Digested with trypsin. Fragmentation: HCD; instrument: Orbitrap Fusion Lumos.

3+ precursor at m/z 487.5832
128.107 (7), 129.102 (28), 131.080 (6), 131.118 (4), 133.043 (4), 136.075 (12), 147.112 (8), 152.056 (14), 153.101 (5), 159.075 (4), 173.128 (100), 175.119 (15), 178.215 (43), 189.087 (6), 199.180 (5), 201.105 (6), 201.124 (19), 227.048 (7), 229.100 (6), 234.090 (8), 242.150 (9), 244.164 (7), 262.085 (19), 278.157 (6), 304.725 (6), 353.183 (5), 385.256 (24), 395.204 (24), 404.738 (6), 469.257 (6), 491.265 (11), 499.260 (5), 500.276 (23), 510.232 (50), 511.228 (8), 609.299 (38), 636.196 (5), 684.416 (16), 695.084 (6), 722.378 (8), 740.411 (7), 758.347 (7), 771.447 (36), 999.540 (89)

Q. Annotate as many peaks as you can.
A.
175.12: y(1)
385.26: y(3)
684.42: y(5)
771.45: y(6)
999.54: y(8)
500.28: y(8)^2
201.12: b(2)
491.27: y(8)-18^2
173.13: a(2)
201.11: int. PM-28
229.10: int. PM
234.09: int. TC[Carbamidomethyl]-28
262.09: int. TC[Carbamidomethyl]
133.04: Imm-C(cam)

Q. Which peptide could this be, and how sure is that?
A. TVTC[Carbamidomethyl]PMSGK[GG]PLR
ID confidence: 0.99
Could also be: n/a

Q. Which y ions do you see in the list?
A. y1, y3, y5, y6 and y8.

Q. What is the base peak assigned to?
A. The peak at m/z 173.128 belongs to a(2), i.e. the first 2 residues (TV), charge 1+, minus CO.

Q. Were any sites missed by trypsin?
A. No.